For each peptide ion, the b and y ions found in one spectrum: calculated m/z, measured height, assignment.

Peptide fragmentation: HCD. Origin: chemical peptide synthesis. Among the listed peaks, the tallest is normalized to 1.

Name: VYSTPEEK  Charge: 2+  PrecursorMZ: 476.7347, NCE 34
147.113:0.07 [y1]; 263.139:0.14 [b2]; 276.155:0.24 [y2]; 350.171:0.01 [b3]; 405.198:0.05 [y3]; 502.251:1.00 [y4]; 603.298:0.14 [y5]; 690.330:0.74 [y6]; 853.394:0.34 [y7]

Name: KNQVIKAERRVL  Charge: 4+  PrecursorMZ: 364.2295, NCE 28
272.190:0.05 [y4^2]; 328.882:0.03 [y8^3]; 371.204:0.09 [b3]; 372.230:0.22 [y6^2]; 436.277:1.00 [y7^2]; 442.605:0.33 [y11^3]; 470.272:0.09 [b4]; 492.819:0.47 [y8^2]; 542.353:0.22 [y9^2]; 606.383:0.03 [y10^2]

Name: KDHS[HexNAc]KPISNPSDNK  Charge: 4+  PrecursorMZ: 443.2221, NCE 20
147.113:0.05 [y1]; 244.129:0.21 [b2]; 261.156:0.93 [y2]; 280.637:0.20 [y5^2]; 376.183:0.03 [y3]; 381.188:0.04 [b3]; 486.243:0.14 [y9^2]; 505.269:0.12 [b7^2]; 550.291:0.03 [y10^2]; 560.267:0.33 [y5];
654.333:1.00 [b10^2]; 674.310:0.03 [y6]; 761.342:0.17 [y7]

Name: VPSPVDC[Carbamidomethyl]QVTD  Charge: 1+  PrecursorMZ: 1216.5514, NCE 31
197.128:0.24 [b2]; 284.160:0.19 [b3]; 381.213:0.47 [b4]; 480.282:0.43 [b5]; 595.309:0.70 [b6]; 622.250:0.07 [y5]; 755.339:0.23 [b7]; 883.398:1.00 [b8]; 933.398:0.57 [y8]; 982.466:0.65 [b9];
1020.430:0.12 [y9]; 1083.514:0.10 [b10]; 1117.483:0.29 [y10]

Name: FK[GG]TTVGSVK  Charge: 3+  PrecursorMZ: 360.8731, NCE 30
147.113:0.55 [y1]; 167.110:0.03 [y3^2]; 246.181:0.24 [y2]; 333.213:0.10 [y3]; 390.235:1.00 [y4]; 489.303:0.35 [y5]; 491.261:0.08 [b3]; 590.351:0.12 [y6]; 592.309:0.09 [b4]; 691.398:0.13 [y7]

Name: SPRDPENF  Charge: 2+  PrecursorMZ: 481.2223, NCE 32
166.086:0.45 [y1]; 185.092:0.05 [b2]; 228.614:0.15 [b4^2]; 277.140:0.08 [b5^2]; 280.129:0.13 [y2]; 341.193:0.09 [b3]; 341.661:0.10 [b6^2]; 398.683:0.04 [b7^2]; 456.220:0.52 [b4]; 553.273:0.17 [b5];
682.315:1.00 [b6]; 777.353:0.04 [y6]; 796.358:0.60 [b7]

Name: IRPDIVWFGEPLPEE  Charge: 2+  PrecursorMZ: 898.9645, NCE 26
270.192:0.05 [b2]; 277.103:0.02 [y2]; 374.156:1.00 [y3]; 482.272:0.02 [b4]; 487.240:0.02 [y4]; 584.293:0.18 [y5]; 595.356:0.03 [b5]; 607.322:0.02 [b10^2]; 655.848:0.03 [b11^2]; 694.425:0.07 [b6];
712.390:0.02 [b12^2]; 760.917:0.01 [b13^2]; 770.357:0.02 [y7]; 880.504:0.07 [b7]; 917.425:0.03 [y8]; 1027.572:0.05 [b8]; 1084.594:0.01 [b9]; 1103.504:0.02 [y9]; 1213.636:0.13 [b10]; 1423.773:0.26 [b12]

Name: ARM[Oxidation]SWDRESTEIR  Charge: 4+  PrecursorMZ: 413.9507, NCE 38
175.119:0.61 [y1]; 188.094:0.05 [b3^2]; 228.146:0.28 [b2]; 288.203:1.00 [y2]; 375.181:0.12 [b3]; 417.246:0.33 [y3]; 445.738:0.22 [y7^2]; 460.214:0.08 [b7^2]; 462.213:0.17 [b4]; 503.252:0.41 [y8^2];
518.293:0.08 [y4]; 524.735:0.06 [b8^2]; 568.251:0.04 [b9^2]; 596.291:0.08 [y9^2]; 605.325:0.10 [y5]; 639.807:0.03 [y10^2]; 648.292:0.02 [b5]; 734.368:0.09 [y6]; 763.319:0.02 [b6]

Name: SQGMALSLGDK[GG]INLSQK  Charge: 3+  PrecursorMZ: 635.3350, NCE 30
147.113:0.22 [y1]; 216.098:1.00 [b2]; 273.119:0.39 [b3]; 275.171:0.11 [y2]; 362.203:0.48 [y3]; 472.780:0.10 [y7^2]; 475.287:0.18 [y4]; 530.293:0.10 [y8^2]; 558.804:0.25 [y9^2]; 588.281:0.04 [b6];
589.330:0.62 [y5]; 615.346:0.23 [y10^2]; 658.862:0.35 [y11^2]; 702.414:0.35 [y6]; 715.404:0.26 [y12^2]; 750.923:0.28 [y13^2]; 816.443:0.18 [y14^2]; 844.954:0.60 [y15^2]; 944.552:0.16 [y7]; 1059.579:0.16 [y8];
1116.601:0.84 [y9]; 1229.685:0.24 [y10]; 1316.717:0.35 [y11]; 1429.801:0.04 [y12]

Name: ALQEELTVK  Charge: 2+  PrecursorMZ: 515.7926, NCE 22
147.113:0.06 [y1]; 185.128:0.46 [b2]; 246.181:0.04 [y2]; 313.187:0.17 [b3]; 347.229:0.12 [y3]; 423.732:1.00 [y7^2]; 442.230:0.04 [b4]; 460.313:0.06 [y4]; 480.274:0.20 [y8^2]; 571.272:0.02 [b5];
589.356:0.10 [y5]; 684.356:0.03 [b6]; 718.398:0.38 [y6]; 785.404:0.01 [b7]; 846.457:0.62 [y7]

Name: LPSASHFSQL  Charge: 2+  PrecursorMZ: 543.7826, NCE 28
132.102:0.07 [y1]; 211.144:0.13 [b2]; 260.160:0.07 [y2]; 298.176:0.02 [b3]; 347.193:0.06 [y3]; 370.690:0.01 [b7^2]; 414.206:0.04 [b8^2]; 478.235:0.19 [b9^2]; 487.241:1.00 [y9^2]; 494.261:0.03 [y4];
593.304:0.04 [b6]; 631.320:0.03 [y5]; 718.352:0.05 [y6]; 740.373:0.06 [b7]; 789.389:0.06 [y7]; 827.405:0.07 [b8]; 876.421:0.31 [y8]; 955.463:0.06 [b9]; 973.474:0.20 [y9]